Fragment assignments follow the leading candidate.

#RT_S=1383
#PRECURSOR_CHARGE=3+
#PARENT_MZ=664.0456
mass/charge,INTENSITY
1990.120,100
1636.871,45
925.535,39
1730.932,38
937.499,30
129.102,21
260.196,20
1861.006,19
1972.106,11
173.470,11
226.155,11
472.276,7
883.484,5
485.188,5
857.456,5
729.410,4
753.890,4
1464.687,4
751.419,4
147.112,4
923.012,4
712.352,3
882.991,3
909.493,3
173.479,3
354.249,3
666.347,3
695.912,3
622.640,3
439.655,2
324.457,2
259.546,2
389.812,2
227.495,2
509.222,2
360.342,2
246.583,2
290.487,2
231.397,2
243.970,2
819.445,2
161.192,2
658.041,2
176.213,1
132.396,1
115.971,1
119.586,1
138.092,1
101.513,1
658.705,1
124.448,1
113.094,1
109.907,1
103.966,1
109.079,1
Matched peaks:
mz,ion
147.11,y1
260.20,y2
472.28,y4
729.41,y6
925.54,y8
1636.87,y14
882.99,y15++
226.16,b2
354.25,b3
937.50,b8
1730.93,b15
129.10,y1-H2O
751.42,b13-NH3++
857.46,b15-NH3++
658.04,precursor-H2O+++
1990.12,precursor
485.19,int. PEEE
666.35,int. PVKEPD
712.35,int. PEEEVK
Leading candidate: KPKPEEEVKPVKEPDIK (confidence 99%)
Mods: none; Molecular formula: C90H152N22O28; Theoretical neutral mass: 1989.1146 Da; Explained intensity: 75%; Bond coverage: 8 of 16; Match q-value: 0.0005; Precursor neutral mass: 1989.115 Da

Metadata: Sample origin: Homo sapiens. Sample details: material: B lymphoblastoid cells (EBV-transformed), HLA-DQ8 immunopurified peptides; extract: anti-HLA-DQ immunoaffinity, acid elution. Note that the peptides were measured with no protease digestion. The experiment used Orbitrap Fusion as its mass spectrometer.